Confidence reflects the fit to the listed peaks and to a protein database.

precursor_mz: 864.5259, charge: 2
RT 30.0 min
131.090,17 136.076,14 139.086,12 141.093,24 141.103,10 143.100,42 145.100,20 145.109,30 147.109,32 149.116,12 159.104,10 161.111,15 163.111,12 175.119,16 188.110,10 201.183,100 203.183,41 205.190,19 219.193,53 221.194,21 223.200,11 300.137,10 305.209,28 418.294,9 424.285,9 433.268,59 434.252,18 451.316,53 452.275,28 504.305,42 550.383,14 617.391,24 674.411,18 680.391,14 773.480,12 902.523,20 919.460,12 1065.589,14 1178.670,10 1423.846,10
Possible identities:
1. [+304.2054]-QAIGVEYLVK[+304.2054] (confidence 99%)
Modified residues: an iTRAQ 8-plex tag on the N-terminus and an iTRAQ 8-plex tag on K10
Error: -4.1 ppm
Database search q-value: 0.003
From protein: Adenosylhomocysteinase (ahcY, B0JWW0)
Location: 366-375
Taxon: Microcystis aeruginosa
Peak labels: {"y1": 451.316, "y2": 550.383, "b1": 433.268, "b2": 504.305, "b3": 617.391, "b4": 674.411, "b5": 773.480, "b6": 902.523, "b7": 1065.589, "b8": 1178.670, "imm(Y)": 136.076, "cleaved tag": 305.209}

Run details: The sample analysed here came from Microcystis aeruginosa. The sample: strain: FACHB-905; material: cells; medium: BG-11 with varied phosphorus; time: 7 days; mixed conditions: phosphorus 5.4 mg/L (2 replicates), 0.054 mg/L (3 replicates), 0 mg/L (3 replicates); fraction: SCX fraction 5. The digesting enzyme was trypsin. The spectra come from Q Exactive HF, and fragmentation was by HCD.